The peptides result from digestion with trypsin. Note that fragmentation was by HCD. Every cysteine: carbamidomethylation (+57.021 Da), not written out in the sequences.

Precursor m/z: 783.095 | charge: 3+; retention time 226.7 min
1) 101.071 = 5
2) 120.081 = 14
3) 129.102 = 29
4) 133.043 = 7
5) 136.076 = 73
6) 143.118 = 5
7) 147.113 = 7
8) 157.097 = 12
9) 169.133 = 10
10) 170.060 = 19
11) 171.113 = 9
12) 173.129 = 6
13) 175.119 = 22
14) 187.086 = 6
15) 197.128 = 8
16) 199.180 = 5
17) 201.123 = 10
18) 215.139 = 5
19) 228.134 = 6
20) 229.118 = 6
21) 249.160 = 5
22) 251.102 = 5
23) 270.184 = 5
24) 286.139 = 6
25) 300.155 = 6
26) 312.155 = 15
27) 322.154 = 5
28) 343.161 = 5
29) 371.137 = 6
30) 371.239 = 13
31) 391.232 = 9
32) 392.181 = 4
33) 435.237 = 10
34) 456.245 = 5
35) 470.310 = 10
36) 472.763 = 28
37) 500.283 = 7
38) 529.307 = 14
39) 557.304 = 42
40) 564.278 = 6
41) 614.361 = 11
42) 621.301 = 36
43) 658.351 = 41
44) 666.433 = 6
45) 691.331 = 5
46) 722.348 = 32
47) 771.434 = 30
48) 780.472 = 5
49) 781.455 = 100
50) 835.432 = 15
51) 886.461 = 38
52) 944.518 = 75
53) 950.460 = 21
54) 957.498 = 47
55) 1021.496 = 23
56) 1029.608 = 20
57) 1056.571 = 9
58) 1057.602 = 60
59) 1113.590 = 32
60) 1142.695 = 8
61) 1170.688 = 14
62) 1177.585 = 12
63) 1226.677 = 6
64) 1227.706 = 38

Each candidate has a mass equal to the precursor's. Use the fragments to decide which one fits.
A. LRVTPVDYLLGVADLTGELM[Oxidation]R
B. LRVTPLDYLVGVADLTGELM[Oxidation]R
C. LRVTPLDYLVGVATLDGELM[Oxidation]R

Answer A: LRVTPVDYLLGVADLTGELM[Oxidation]R.

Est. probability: 99%
Ions assigned:
ion	m/z
y1	175.119
y2	322.154
y3	435.237
y4	564.278
y5	621.301
y6	722.348
y7	835.432
y8	950.460
y9	1021.496
y11	1177.585
b4	470.310
b6	666.433
b7	781.455
b7^2	391.232
b8	944.518
b8^2	472.763
b9	1057.602
b9^2	529.307
b10	1170.688
b11	1227.706
b11^2	614.361
y3-CH4SO	371.239
y4-CH4SO	500.283
y5-CH4SO	557.304
y6-CH4SO	658.351
y7-CH4SO	771.434
y8-CH4SO	886.461
y9-CH4SO	957.498
y10-CH4SO	1056.571
y11-CH4SO	1113.590
y12-CH4SO	1226.677
a9	1029.608
a10	1142.695
internal-GV-CO	129.102
internal-LG-CO	143.118
internal-GV	157.097
internal-PV-CO	169.133
internal-LG	171.113
internal-VT-CO	173.129
internal-PV	197.128
internal-VT	201.123
internal-LT	215.139
internal-GVA	228.134
internal-DL	229.118
internal-VAD	286.139
internal-ADL	300.155
internal-PVD	312.155
internal-GVAD	343.161
internal-DYL	392.181
immonium Y	136.076